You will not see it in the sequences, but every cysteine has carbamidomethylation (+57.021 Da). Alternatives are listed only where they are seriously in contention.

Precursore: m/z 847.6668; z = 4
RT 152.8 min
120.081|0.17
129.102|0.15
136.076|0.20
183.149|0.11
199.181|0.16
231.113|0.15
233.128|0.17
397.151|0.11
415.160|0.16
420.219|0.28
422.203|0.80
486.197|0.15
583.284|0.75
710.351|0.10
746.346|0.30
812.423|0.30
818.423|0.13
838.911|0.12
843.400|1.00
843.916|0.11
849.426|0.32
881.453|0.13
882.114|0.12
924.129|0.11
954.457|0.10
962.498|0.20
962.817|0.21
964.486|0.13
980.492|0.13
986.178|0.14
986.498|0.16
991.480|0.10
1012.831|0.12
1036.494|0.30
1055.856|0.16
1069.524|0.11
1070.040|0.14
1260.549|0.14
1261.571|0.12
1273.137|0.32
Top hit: [-17.0265]-QFSSADEAALKEPIIKKFEEEGNPYYSSAR (possible)
Fragment matches:
* 420.219 = y4
* 583.284 = y5
* 746.346 = y6
* 843.400 = y7
* 422.203 = y7(2+)
* 1273.137 = b23(2+)
* 415.160 = b4-H2O
* 486.197 = b5-H2O
* 231.113 = a2
* 120.081 = imm F
* 136.076 = imm Y

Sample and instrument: The analysed material came from Homo sapiens. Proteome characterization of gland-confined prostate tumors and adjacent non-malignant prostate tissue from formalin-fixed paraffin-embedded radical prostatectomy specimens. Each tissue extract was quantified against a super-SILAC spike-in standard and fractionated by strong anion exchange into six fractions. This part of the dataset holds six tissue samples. The sample: material: FFPE prostate tissue; extract: whole cell protein extract; method: super-SILAC spike-in, SAX fractionation, Q Exactive. The digestion used trypsin. Fragmentation was carried out by HCD.